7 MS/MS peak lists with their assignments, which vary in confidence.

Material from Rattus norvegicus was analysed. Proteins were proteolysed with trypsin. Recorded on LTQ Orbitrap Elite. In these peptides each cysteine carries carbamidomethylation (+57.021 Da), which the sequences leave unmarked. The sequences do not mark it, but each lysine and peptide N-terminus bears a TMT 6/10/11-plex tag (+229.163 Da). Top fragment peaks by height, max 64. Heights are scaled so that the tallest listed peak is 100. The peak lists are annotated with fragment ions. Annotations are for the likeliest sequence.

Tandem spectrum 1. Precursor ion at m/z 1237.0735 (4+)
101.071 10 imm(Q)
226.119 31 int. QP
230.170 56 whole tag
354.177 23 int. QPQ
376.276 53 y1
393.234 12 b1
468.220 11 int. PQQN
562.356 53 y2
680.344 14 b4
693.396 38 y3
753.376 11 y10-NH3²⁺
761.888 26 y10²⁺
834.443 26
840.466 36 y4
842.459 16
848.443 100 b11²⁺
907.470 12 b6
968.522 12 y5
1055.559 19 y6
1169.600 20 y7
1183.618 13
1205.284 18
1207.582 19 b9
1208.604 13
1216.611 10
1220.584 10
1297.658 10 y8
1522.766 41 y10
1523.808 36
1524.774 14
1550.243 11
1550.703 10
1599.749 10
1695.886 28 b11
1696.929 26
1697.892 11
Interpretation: YGTELNQGDMKPPSYDS(+79.97)DEGNETEVQPQQNSQFMWK (confidence 35%); alternatively YGTELNQGDMKPPS(+79.97)YDSDEGNETEVQPQQNSQFMWK (confidence 35%); alternatively YGTELNQGDMKPPSYDSDEGNET(+79.97)EVQPQQNSQFMWK (confidence 15%)

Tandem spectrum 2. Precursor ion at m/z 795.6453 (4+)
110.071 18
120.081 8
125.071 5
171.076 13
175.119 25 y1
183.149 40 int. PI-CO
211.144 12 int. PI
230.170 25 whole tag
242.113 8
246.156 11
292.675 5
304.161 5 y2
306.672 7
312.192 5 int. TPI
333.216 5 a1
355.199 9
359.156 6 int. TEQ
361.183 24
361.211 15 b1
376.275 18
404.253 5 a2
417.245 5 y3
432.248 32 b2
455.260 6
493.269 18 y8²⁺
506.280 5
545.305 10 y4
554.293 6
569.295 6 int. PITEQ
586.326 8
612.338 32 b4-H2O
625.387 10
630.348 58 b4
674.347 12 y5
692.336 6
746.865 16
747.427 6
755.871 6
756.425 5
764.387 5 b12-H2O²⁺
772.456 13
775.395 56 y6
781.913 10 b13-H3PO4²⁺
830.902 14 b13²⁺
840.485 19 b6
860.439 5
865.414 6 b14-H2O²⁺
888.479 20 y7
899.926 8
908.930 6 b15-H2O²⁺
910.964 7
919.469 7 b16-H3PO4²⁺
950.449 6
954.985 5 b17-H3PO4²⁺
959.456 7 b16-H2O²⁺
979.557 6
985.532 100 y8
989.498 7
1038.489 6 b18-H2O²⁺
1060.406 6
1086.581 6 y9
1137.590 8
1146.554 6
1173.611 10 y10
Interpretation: MAPTPIPTRS(+79.97)PSDSSTASTPITEQIER (confidence 75%); alternatively MAPTPIPTRSPS(+79.97)DSSTASTPITEQIER (confidence 10%); alternatively MAPTPIPT(+79.97)RSPSDSSTASTPITEQIER (confidence 10%)
Species: Rattus norvegicus

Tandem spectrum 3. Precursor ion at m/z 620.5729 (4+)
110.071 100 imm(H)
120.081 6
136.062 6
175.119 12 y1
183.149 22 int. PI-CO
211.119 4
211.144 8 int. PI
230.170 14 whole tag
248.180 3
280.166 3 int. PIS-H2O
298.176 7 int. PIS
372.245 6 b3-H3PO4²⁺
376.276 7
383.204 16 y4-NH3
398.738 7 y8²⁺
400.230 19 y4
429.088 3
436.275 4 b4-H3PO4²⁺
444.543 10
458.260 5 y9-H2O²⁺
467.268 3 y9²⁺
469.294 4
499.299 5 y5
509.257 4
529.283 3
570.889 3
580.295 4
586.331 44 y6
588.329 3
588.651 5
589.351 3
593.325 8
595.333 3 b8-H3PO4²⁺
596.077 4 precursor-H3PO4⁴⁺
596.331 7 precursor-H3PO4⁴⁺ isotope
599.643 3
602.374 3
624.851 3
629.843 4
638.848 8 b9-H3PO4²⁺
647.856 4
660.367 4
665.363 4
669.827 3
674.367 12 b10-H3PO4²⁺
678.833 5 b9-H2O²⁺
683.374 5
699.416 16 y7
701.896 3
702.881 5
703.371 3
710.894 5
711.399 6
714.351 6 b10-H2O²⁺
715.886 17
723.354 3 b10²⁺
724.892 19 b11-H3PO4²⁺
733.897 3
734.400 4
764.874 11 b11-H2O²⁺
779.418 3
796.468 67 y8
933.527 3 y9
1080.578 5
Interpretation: S(+79.97)KSQSSGSSATHPISVPGAR (confidence 55%); alternatively SKS(+79.97)QSSGSSATHPISVPGAR (confidence 35%)
Species: Rattus norvegicus

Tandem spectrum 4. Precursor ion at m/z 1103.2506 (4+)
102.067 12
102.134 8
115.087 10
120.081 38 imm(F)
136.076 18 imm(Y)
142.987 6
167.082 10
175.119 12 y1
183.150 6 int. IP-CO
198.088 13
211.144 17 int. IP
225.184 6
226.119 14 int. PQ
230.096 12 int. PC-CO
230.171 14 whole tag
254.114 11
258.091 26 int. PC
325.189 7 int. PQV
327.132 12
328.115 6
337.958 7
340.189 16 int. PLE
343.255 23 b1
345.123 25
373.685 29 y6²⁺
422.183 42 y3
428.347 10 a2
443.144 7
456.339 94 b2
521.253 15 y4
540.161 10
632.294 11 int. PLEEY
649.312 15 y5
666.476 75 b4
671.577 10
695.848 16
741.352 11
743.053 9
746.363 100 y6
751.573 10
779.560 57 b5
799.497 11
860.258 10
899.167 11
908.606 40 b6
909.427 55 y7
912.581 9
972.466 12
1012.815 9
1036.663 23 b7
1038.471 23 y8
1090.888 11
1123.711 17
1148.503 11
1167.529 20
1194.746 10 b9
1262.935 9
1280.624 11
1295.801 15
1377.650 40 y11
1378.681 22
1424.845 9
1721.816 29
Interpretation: LIPLLEQSATEDDSEEEFFDAPCS(+79.97)PLEEYPQVSCR (confidence 80%); alternatively LIPLLEQSATEDDS(+79.97)EEEFFDAPCSPLEEYPQVSCR (confidence 15%)
Species: Rattus norvegicus

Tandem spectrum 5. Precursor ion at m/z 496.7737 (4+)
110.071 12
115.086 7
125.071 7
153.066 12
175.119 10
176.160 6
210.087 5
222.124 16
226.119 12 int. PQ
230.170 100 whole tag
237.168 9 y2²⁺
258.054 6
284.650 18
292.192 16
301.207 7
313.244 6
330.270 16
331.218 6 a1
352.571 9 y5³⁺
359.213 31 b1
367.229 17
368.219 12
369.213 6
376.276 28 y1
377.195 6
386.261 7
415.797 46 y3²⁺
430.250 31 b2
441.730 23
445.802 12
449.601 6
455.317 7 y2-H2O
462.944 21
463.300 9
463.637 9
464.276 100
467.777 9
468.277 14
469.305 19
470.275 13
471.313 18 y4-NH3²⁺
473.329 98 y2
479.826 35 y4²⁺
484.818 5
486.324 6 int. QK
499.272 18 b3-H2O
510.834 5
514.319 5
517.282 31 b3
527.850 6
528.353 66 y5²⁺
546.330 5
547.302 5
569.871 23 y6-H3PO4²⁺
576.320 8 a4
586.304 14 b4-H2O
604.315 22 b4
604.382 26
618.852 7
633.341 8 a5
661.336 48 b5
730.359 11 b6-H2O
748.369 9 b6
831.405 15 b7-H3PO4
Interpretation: EASSGST(+79.97)PQKPK (confidence 98%)
Modified residues: phosphorylation on T7; Chemical formula: C74[13C]12H146N18[15N]3O29P; Calculated mass: 1983.0647 Da

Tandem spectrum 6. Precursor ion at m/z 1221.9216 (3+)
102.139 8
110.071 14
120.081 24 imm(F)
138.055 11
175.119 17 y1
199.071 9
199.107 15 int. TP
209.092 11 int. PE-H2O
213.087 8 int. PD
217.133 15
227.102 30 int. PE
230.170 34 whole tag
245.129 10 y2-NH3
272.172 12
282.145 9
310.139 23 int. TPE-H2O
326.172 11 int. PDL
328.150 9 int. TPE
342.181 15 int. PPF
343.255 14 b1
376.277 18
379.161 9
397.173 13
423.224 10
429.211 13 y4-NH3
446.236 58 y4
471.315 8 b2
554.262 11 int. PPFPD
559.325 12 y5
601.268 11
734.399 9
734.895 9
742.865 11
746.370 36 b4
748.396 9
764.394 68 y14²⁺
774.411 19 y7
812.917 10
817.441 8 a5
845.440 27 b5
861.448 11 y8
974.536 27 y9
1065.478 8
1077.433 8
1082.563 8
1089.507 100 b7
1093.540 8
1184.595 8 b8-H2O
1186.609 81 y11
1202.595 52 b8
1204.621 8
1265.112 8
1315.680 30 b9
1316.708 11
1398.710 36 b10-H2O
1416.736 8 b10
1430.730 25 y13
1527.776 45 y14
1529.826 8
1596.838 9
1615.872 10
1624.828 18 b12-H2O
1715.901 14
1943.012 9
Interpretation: LQCDVEDIITPEPETS(+79.97)PPFPDLSSQLPSSR (confidence 50%); alternatively LQCDVEDIIT(+79.97)PEPETSPPFPDLSSQLPSSR (confidence 45%)
Species: Rattus norvegicus

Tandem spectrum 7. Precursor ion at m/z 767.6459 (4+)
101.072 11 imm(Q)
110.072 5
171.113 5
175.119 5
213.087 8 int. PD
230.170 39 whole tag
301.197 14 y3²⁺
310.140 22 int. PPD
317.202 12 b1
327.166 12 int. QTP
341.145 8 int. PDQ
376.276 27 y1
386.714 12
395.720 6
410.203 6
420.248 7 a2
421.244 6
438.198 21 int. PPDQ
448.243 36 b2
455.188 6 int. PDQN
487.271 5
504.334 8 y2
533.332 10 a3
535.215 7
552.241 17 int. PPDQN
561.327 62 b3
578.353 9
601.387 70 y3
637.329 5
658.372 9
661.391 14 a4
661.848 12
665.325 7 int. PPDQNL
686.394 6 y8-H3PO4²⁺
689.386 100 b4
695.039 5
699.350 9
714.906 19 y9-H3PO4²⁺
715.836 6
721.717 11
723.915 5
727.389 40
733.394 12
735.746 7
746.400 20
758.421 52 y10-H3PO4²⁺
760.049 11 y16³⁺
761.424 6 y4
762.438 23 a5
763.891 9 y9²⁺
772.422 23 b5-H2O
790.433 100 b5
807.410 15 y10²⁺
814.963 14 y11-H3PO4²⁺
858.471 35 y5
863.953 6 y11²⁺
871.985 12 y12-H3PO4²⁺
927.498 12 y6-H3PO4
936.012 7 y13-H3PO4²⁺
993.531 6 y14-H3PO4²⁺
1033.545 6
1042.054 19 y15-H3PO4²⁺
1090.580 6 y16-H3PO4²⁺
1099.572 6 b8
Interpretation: SMLQTPPDQNLSGSKS(+79.97)PCPQK (confidence 95%)
Modified residues: phosphorylation on S16; Chemical formula: C119[13C]12H219N31[15N]3O43PS2; Calculated mass: 3066.5488 Da; Species: Rattus norvegicus